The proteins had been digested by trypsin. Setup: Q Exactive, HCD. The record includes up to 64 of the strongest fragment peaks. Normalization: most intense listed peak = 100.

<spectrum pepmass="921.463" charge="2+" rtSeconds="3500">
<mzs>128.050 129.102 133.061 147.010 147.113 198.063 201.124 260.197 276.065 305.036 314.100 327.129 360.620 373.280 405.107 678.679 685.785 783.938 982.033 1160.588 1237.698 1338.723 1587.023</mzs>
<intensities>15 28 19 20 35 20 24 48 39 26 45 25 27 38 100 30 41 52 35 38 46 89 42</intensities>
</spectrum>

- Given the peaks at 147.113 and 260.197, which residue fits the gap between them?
  The residue matching the gap of 113.084 is leucine or isoleucine (L/I), residue mass 113.084.

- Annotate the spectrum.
  147.113 (y1+); 260.197 (y2+); 373.280 (y3+); 1237.698 (y11+); 1338.723 (y12+); 783.938 (y14++); 276.065 (b2+); 405.107 (b3+); 685.785 (b12++); 129.102 (y1-H2O+); 201.124 (internal VT)

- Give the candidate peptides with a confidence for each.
  DC(cam)EVTNDGHTIQVILK [99%]